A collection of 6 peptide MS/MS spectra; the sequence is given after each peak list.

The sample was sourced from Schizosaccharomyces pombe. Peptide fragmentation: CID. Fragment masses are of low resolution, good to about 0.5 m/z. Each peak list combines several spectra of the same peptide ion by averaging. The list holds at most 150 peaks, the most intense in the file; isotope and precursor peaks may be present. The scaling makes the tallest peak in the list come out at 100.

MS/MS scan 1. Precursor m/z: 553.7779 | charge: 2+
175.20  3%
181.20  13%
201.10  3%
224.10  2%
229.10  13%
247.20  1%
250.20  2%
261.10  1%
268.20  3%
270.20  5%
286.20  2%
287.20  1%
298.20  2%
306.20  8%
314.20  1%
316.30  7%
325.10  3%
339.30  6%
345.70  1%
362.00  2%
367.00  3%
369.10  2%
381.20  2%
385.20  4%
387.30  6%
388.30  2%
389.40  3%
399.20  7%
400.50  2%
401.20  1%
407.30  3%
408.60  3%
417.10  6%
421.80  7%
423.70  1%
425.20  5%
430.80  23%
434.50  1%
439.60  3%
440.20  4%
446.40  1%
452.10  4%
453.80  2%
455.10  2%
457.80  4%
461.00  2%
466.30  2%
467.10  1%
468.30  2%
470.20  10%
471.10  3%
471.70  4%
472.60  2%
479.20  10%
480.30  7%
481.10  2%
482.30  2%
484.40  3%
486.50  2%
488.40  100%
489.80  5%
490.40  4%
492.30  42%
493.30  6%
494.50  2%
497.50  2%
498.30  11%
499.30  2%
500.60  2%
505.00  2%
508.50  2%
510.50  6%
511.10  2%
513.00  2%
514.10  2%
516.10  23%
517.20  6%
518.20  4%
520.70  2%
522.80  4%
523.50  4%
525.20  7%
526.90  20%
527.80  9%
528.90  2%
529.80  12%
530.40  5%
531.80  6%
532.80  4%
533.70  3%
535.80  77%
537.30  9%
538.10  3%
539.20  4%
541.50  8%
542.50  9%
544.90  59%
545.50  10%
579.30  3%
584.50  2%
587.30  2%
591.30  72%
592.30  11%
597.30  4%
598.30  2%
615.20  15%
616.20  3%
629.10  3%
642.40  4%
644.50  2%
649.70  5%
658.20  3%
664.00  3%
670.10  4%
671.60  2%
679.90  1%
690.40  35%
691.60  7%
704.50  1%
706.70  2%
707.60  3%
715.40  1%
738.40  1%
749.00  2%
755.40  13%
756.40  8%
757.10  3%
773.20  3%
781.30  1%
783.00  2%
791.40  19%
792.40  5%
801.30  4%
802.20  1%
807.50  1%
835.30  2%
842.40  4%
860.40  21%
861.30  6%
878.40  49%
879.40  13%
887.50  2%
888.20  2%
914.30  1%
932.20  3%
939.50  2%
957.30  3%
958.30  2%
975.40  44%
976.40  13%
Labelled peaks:
y2+ +MR 306.20
y3+ +W 492.30
y4+ +V 591.30
y5+ +V 690.40
y6+ +T 791.40
y7+ +S 878.40
y8+ +P 975.40
y8++ 488.40
b2+ +MP 229.10
b4+ +ST 417.10
b5+ +V 516.10
b6+ +V 615.20
b7+ +W 801.30
y7-H2O+ 860.40
y7-H2O++ 430.80
y8-H2O++ 479.20
b4-H2O+ 399.20
b5-H2O+ 498.30
b6-H2O+ 597.30
a2+ 201.10
parent-H2O++ 544.90
y3+ isotope 493.30
b5-H2O+ isotope 499.30
b5+ isotope 517.20
y4+ isotope 592.30
b6-H2O+ isotope 598.30
b6+ isotope 616.20
y5+ isotope 691.60
y6+ isotope 792.40
b7+ isotope 802.20
y7-H2O+ isotope 861.30
y7+ isotope 879.40
y8+ isotope 976.40
What it could be:
* MPSTVVWMR - firm
Modifications: none
Bond coverage: 7 of 8

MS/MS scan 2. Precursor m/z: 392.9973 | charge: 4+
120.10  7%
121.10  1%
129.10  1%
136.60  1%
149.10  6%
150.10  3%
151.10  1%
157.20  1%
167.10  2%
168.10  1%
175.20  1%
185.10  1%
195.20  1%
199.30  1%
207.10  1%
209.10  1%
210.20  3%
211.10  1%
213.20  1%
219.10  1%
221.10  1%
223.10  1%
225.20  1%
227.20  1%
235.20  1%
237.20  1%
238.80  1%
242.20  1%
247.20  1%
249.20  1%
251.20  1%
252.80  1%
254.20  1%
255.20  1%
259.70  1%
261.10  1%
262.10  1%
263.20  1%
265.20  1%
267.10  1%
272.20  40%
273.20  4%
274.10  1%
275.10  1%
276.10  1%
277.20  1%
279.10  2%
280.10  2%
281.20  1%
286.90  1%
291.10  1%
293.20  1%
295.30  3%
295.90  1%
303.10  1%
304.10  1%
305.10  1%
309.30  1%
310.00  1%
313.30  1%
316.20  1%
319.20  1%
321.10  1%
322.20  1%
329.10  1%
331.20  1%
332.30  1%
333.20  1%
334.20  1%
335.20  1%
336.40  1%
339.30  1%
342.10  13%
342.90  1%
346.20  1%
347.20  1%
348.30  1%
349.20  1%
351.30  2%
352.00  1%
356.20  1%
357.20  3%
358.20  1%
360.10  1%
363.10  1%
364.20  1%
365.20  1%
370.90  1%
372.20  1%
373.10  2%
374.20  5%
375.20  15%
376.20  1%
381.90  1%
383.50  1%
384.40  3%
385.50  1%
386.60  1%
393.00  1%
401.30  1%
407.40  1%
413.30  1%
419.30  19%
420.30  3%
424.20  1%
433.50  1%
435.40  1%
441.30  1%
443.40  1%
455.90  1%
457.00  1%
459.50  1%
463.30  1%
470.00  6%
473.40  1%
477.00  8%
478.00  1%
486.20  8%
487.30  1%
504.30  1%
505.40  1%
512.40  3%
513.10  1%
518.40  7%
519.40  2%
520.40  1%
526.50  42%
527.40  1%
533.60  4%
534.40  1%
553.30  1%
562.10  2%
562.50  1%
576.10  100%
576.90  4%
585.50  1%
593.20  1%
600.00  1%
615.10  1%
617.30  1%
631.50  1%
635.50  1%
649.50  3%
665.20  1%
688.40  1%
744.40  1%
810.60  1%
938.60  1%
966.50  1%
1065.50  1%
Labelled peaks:
y2+ +PR 272.20
y3+ +F 419.30
y3++ 210.20
y4+ +V 518.40
y6++ +LI 373.10
y8++ +AH 477.00
y9++ +L 533.60
b8++ 470.00
b9++ +I 526.50
b10++ +V 576.10
b10+++ 384.40
b11++ +F 649.50
y12+++ or b4-H2O+ 486.20
imm. F 120.10
y3+ isotope 420.30
y4+ isotope 519.40
What it could be:
* IKVYLAHLIVFPR - firm
Modifications: none
Bond coverage: 7 of 12

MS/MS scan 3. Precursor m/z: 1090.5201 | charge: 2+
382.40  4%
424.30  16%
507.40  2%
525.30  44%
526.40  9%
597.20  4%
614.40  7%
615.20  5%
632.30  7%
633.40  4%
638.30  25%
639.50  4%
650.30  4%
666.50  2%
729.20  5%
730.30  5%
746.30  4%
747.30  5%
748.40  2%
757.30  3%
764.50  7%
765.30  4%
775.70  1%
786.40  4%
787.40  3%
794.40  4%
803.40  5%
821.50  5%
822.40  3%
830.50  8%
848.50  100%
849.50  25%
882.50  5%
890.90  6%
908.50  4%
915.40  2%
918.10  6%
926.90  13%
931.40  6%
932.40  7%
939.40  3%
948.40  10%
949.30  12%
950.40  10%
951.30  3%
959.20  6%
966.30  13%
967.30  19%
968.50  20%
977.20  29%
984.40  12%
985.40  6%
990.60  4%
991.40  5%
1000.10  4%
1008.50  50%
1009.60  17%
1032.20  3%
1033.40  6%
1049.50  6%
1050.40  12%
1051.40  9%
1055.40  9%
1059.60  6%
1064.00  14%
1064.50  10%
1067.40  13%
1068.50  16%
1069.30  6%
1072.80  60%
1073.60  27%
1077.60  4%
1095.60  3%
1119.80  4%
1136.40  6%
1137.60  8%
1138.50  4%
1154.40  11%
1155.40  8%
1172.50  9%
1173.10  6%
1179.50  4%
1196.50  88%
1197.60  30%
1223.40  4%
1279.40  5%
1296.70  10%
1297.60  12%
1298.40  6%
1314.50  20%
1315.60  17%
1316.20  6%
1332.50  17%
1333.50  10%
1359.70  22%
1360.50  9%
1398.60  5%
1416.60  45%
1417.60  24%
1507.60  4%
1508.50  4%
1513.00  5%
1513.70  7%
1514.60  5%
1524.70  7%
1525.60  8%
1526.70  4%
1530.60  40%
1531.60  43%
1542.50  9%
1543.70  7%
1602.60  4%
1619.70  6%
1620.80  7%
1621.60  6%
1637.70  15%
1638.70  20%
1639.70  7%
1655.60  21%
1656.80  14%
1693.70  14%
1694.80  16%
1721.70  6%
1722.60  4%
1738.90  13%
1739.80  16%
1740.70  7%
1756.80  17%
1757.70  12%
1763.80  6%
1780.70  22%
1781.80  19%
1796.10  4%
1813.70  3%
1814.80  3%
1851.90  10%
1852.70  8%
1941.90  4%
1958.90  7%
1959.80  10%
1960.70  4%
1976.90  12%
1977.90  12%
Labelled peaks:
y4+ 424.30
y5+ +T 525.30
y6+ +L 638.30
y8+ +PL 848.50
y9+ +C(+57.02) 1008.50
y10+ +S 1095.60
y11+ +T 1196.50
y12+ +Y 1359.70
y13+ +G 1416.60
y14+ +N 1530.60
y15+ +Y 1693.70
y16+ +S 1780.70
y16++ 890.90
y17+ +A 1851.90
y18++ +T 977.20
b6+ 650.30
b7+ +N 764.50
b8+ +G 821.50
b9+ +Y 984.40
b11+ +TS 1172.50
b12+ +C(+57.02) 1332.50
b14+ +PL 1542.50
b15+ +L 1655.60
b16+ +T 1756.80
b17+ +G 1813.70
b18+ +Y 1976.90
y8-H2O+ 830.50
y9-NH3+ 991.40
y10-H2O+ 1077.60
y11-NH3+ 1179.50
y13-H2O+ 1398.60
y14-NH3+ 1513.70
y16-NH3+ 1763.80
b6-H2O+ 632.30
b7-H2O+ 746.30
b7-NH3+ 747.30
b8-H2O+ 803.40
b9-H2O+ 966.30
b9-NH3+ 967.30
b10-H2O+ 1067.40
b10-NH3+ 1068.50
b11-H2O+ 1154.40
b12-H2O+ 1314.50
b14-H2O+ 1524.70
b14-NH3+ 1525.60
b15-H2O+ 1637.70
b15-NH3+ 1638.70
b16-H2O+ 1738.90
b16-NH3+ 1739.80
b18-H2O+ 1958.90
b18-NH3+ 1959.80
y5+ isotope 526.40
b7-NH3+ isotope 748.40
b8+ isotope 822.40
y8+ isotope 849.50
b9+ isotope 985.40
y9+ isotope 1009.60
b10-NH3+ isotope 1069.30
y11+ isotope 1197.60
b12-H2O+ isotope 1315.60
b12+ isotope 1333.50
y12+ isotope 1360.50
y13+ isotope 1417.60
b14-NH3+ isotope 1526.70
y14+ isotope 1531.60
b14+ isotope 1543.70
b15-NH3+ isotope 1639.70
y15+ isotope 1694.80
b16-NH3+ isotope 1740.70
b16+ isotope 1757.70
y16+ isotope 1781.80
b17+ isotope 1814.80
b18-NH3+ isotope 1960.70
b18+ isotope 1977.90
What it could be:
* NLTASYNGYTSC(+57.02)PLLTGYGK - firm
Modifications: carbamidomethylation on C12
Bond coverage: 16 of 19

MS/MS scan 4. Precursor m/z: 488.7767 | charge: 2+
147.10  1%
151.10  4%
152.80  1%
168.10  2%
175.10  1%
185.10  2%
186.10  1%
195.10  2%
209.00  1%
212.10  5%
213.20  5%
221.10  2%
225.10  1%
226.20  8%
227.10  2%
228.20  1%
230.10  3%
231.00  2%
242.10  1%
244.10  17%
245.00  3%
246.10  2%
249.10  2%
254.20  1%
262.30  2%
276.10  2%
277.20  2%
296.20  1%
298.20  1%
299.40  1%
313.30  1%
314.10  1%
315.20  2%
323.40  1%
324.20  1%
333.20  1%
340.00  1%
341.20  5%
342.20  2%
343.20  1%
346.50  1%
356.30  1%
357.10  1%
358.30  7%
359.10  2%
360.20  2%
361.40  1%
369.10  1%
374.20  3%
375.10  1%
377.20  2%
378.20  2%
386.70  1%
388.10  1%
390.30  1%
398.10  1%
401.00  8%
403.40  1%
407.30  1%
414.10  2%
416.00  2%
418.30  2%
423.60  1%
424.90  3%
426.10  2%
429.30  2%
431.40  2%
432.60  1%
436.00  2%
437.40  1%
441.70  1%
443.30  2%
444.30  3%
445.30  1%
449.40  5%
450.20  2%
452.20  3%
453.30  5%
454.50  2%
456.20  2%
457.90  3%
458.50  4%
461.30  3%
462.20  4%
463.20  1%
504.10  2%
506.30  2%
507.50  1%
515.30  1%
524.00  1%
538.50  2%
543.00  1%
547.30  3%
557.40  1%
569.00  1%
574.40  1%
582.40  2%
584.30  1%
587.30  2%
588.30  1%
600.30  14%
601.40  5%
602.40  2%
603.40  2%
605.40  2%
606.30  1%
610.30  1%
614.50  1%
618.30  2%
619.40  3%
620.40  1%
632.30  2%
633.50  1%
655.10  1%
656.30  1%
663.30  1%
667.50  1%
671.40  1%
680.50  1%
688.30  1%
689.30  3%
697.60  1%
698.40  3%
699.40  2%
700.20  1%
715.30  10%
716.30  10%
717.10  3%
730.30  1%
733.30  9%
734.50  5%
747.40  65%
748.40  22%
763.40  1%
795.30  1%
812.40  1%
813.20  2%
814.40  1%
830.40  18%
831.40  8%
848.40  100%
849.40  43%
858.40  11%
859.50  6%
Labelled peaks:
y2+ +PK 244.10
y5+ +EIN 600.30
y6+ +F 747.40
y6++ 374.20
y7+ +T 848.40
b2+ +KT 230.10
b4+ +FE 506.30
b5+ +I 619.40
b6+ +N 733.30
b7+ +P 830.40
y2-H2O+ 226.20
y3-NH3+ 341.20
b2-H2O+ 212.10
b6-H2O+ 715.30
b6-NH3+ 716.30
b5+ isotope 620.40
y6+ isotope 748.40
y7+ isotope 849.40
What it could be:
* KTFEINPK - firm
Modifications: none
Bond coverage: 7 of 7

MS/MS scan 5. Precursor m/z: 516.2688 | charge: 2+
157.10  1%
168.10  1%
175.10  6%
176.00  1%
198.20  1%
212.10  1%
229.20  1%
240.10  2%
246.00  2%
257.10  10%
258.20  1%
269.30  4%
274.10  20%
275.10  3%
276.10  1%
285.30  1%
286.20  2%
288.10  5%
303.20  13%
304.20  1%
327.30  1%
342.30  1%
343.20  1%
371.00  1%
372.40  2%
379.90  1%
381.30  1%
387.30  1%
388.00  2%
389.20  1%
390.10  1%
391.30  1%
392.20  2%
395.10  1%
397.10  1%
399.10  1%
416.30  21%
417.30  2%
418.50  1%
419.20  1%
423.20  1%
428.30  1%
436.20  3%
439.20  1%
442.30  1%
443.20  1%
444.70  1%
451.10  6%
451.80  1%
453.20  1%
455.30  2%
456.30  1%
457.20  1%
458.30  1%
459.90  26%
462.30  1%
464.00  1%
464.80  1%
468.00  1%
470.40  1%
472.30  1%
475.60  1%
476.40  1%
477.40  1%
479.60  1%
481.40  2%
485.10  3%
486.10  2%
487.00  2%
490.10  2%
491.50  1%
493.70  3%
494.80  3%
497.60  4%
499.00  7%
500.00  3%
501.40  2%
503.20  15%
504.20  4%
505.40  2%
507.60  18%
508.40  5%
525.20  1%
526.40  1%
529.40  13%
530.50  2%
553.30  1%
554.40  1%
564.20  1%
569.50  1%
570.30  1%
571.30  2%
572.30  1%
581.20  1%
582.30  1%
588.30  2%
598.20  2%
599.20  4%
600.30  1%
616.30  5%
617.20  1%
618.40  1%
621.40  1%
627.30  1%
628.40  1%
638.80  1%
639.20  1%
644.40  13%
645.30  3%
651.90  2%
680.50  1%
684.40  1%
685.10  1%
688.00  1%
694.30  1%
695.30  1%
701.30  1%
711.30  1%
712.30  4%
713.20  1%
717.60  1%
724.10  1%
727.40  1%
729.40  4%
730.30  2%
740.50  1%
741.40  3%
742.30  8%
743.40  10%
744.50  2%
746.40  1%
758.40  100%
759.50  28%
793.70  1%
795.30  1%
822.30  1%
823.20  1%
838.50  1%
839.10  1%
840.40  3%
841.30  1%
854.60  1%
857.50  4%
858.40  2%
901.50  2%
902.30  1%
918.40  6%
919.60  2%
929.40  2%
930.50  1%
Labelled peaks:
y1+ +R 175.10
y2+ +Q 303.20
y3+ +L 416.30
y4+ +L 529.40
y5+ +D 644.40
y6+ +N 758.40
y7+ +C(+57.02) 918.40
y7++ 459.90
b2+ +LC(+57.02) 274.10
b4+ +ND 503.20
b5+ +L 616.30
b6+ +L 729.40
b7+ +Q 857.50
y6-NH3+ 741.40
b2-NH3+ 257.10
b5-H2O+ 598.20
b5-NH3+ 599.20
b6-NH3+ 712.30
b7-NH3+ 840.40
parent-H2O++ 507.60
y3+ isotope 417.30
b4+ isotope 504.20
y4+ isotope 530.50
b5-NH3+ isotope 600.30
b5+ isotope 617.20
y5+ isotope 645.30
b6-NH3+ isotope 713.20
b6+ isotope 730.30
y6+ isotope 759.50
b7-NH3+ isotope 841.30
b7+ isotope 858.40
y7+ isotope 919.60
What it could be:
* LC(+57.02)NDLLQR - firm
Modifications: carbamidomethylation on C2
Bond coverage: 7 of 7

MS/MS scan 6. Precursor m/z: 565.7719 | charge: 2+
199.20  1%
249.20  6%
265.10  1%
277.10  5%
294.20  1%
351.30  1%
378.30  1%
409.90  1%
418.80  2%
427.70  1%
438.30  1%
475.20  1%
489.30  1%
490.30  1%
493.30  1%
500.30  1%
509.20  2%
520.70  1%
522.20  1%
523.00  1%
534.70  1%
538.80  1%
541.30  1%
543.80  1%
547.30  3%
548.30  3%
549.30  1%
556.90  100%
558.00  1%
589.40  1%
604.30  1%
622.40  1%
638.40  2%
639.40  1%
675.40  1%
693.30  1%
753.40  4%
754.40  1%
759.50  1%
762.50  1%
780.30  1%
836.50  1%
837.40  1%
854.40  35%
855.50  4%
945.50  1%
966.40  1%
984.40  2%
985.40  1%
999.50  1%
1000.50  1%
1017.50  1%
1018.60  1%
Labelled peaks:
y7+ 753.40
y8+ +T 854.40
a2+ 249.20
parent-H2O++ 556.90
y7+ isotope 754.40
y8+ isotope 855.50
What it could be:
* LYTDEASGFK - firm
Modifications: none
Bond coverage: 2 of 9